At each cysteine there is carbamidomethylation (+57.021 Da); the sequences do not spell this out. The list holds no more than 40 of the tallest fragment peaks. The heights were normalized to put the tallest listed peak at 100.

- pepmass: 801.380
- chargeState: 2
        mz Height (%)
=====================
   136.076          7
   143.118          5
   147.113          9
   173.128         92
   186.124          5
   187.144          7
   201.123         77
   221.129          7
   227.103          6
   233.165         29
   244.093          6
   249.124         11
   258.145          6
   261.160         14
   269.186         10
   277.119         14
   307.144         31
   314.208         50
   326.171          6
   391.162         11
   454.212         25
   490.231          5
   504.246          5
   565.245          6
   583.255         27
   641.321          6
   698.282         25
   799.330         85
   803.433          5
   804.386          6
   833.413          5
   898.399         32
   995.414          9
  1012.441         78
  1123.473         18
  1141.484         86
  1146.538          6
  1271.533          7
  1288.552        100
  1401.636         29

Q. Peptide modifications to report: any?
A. No.

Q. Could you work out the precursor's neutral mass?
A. M = (m/z − 1.00728) × 2 = 1600.745 Da.

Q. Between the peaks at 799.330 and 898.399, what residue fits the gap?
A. Gap: 99.069 | Match: valine (V) | Residue mass: 99.068

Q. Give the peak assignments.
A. y_1 +K at 147.113, y_2 +C at 307.144, y_3 +F at 454.212, y_4 +E at 583.255, y_5 +D at 698.282, y_6 +T at 799.330, y_7 +V at 898.399, y_8 +N at 1012.441, y_9 +E at 1141.484, y_10 +F at 1288.552, y_11 +L at 1401.636, b_2 +SL at 201.123, b_3 +L at 314.208, b_7 at 803.433, y_4-H2O at 565.245, y_6-H2O^2 at 391.162, y_8-NH3 at 995.414, y_9-H2O at 1123.473, y_10-NH3 at 1271.533, a_2 at 173.128, internal LF-CO at 233.165, internal EN at 244.093, internal FE-CO at 249.124, internal LF at 261.160, internal FE at 277.119, internal FENV at 490.231, internal LFEN at 504.246

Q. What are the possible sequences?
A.
1. SLLFENVTDEFCK (confidence 0.99)

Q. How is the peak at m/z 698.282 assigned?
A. Ion y_5 is the peak at m/z 698.282: the last 5 residues (DEFCK), charge 1+.

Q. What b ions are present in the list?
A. b2, b3 and b7.

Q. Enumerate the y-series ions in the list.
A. y1, y2, y3, y4, y5, y6, y7, y8, y9, y10 and y11.

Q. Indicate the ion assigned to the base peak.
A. The peak at m/z 1288.552 is y_10: the last 10 residues (FENVTDEFCK), charge 1+.